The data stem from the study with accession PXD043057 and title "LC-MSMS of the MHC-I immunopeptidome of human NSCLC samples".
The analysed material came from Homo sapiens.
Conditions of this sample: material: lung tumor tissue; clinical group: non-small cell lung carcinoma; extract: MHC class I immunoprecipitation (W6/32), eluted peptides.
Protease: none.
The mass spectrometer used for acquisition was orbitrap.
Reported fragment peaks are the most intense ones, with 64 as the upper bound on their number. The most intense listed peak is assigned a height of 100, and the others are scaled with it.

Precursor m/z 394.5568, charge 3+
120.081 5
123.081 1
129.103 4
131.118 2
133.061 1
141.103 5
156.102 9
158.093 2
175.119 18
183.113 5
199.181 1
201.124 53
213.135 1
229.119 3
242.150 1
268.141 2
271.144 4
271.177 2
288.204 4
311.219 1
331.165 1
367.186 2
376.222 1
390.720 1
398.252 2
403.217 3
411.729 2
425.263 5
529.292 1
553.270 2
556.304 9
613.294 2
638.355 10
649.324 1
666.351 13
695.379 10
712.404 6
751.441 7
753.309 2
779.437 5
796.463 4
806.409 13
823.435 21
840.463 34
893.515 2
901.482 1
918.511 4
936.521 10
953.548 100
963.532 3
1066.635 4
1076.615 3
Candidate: DIIQRMHLR (secure)
Residues whose order the peaks leave open: none
Peak assignments: 158.093 is y1-NH3; 175.119 is y1; 201.124 is a2; 213.135 is y3 2+; 229.119 is b2; 242.150 is int. IQ; 271.177 is y2-NH3; 288.204 is y2; 398.252 is int. IQR; 425.263 is y3; 529.292 is int. IQRM; 553.270 is int. QRMH; 556.304 is y4; 695.379 is y5-NH3; 712.404 is y5; 823.435 is y6-NH3; 840.463 is y6; 936.521 is y7-NH3; 953.548 is y7; 1066.635 is y8